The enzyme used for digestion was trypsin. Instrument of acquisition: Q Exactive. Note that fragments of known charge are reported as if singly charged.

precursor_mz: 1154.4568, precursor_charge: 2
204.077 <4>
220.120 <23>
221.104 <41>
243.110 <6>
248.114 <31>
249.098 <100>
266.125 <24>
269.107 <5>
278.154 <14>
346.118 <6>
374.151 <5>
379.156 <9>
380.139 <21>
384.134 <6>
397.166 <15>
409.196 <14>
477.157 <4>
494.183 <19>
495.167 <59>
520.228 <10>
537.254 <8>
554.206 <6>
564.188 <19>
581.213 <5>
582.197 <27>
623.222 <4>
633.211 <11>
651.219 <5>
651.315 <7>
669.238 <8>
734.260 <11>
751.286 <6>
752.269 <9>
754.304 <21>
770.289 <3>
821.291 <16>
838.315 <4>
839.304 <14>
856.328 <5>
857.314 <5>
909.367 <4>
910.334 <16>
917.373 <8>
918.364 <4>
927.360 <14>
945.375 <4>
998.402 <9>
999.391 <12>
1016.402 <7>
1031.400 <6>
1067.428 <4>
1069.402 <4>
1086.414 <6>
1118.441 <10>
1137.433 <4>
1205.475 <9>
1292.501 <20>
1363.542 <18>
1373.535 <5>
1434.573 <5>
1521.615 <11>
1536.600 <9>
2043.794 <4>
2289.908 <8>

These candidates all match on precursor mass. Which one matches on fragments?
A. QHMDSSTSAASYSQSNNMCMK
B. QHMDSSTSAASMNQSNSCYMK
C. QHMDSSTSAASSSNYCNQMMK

QHMDSSTSAASSSNYCNQMMK, candidate C.

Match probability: 0.99
Peaks accounted for:
278.154: y2 +MK
409.196: y3 +M
537.254: y4 +Q
754.304: y6 +CN
917.373: y7 +Y
1031.400: y8 +N
1118.441: y9 +S
1205.475: y10 +S
1292.501: y11 +S
1363.542: y12 +A
1434.573: y13 +A
1521.615: y14 +S
266.125: b2 +QH
397.166: b3 +M
945.375: b9
1016.402: b10 +A
520.228: y4-17
248.114: b2-18
249.098: b2-17
379.156: b3-18
380.139: b3-17
494.183: b4-18
495.167: b4-17
581.213: b5-18
582.197: b5-17
669.238: b6-17
856.328: b8-18
857.314: b8-17
927.360: b9-18
998.402: b10-18
999.391: b10-17
1086.414: b11-17
1373.535: b14-18
1536.600: b15-18
243.110: int. NQ
269.107: int. HM
346.118: int. CNQ
374.151: int. NQM
384.134: int. HMD
477.157: int. CNQM